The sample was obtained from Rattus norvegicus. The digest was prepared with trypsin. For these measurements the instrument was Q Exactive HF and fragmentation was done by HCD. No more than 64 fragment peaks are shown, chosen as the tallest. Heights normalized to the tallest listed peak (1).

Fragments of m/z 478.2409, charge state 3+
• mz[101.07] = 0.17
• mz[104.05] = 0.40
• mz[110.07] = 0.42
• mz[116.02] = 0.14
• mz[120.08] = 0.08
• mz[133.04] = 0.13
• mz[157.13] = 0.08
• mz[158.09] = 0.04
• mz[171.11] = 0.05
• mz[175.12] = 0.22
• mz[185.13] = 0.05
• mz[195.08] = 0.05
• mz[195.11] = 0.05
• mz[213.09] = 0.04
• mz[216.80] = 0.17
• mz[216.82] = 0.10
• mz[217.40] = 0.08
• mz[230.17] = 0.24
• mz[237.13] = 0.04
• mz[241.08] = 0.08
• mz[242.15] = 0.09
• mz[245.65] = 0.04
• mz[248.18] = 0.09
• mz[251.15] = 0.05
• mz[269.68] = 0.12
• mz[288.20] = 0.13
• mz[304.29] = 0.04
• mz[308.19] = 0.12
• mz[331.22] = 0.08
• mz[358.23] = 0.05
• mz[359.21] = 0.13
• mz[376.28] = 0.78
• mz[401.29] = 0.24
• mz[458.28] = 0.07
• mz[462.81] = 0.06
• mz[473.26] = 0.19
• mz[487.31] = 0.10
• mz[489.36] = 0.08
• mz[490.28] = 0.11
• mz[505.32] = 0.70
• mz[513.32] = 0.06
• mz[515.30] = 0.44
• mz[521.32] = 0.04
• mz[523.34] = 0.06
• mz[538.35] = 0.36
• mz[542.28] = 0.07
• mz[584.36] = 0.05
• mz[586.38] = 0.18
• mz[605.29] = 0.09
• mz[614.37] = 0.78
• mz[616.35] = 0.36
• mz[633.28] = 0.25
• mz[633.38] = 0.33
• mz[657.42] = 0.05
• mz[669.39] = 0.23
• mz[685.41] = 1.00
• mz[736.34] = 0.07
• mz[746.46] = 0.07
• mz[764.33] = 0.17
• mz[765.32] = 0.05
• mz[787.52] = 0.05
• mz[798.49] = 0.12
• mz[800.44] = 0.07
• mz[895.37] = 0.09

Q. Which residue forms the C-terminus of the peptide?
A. R (arginine).

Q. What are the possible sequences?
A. [+229.1629]-ENC[+57.0215]MMHLLR, probability 99%

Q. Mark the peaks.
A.
y1: 175.12
y2: 288.20
y3: 401.29
y4: 538.35
y4^2+: 269.68
y5: 669.39
y6: 800.44
b1: 359.21
b2: 473.26
b3: 633.28
b4: 764.33
b5: 895.37
y1-17: 158.09
y4-17: 521.32
a1: 331.22
a3: 605.29
imm(M): 104.05
imm(H): 110.07
imm(C(cam)): 133.04
cleaved tag: 230.17

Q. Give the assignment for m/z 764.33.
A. m/z 764.33 is b4: the first 4 residues (ENCM), charge 1+.